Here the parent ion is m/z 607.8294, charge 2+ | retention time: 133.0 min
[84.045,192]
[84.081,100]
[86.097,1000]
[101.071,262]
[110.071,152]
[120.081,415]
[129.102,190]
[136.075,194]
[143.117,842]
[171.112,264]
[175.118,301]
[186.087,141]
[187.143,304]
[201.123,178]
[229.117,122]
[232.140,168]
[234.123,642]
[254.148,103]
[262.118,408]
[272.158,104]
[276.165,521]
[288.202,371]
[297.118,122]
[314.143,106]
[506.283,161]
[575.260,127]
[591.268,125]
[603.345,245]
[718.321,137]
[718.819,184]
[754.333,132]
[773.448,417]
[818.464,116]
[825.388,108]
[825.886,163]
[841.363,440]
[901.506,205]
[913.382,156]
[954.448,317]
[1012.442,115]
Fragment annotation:
- y1, 175.118
- y2, 288.202
- y5, 603.345
- y7, 773.448
- y8, 901.506
- b2, 186.087
- b3, 314.143
- y9-H2O²⁺, 506.283
- b3-NH3, 297.118
- immonium Q-NH3, 84.045
- immonium L/I, 86.097
- immonium Q, 101.071
Interpretation: ANQQGLSIDLR
P(correct): 99%
Alternative assignments: nothing close
Modifications: none
Molecular formula: C50H87N17O18
Calculated monoisotopic mass: 1213.6415 Da
Error: +2.3 ppm
Cleavages seen: 6 of 10
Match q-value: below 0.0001
Stretches of unproven order: A1-N2, G5-L6, S7-D9

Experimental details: The sample: organism: Synechococcus; treatment: cyanophage infection. Proteolytic enzyme: trypsin. Measured on Q Exactive (HCD).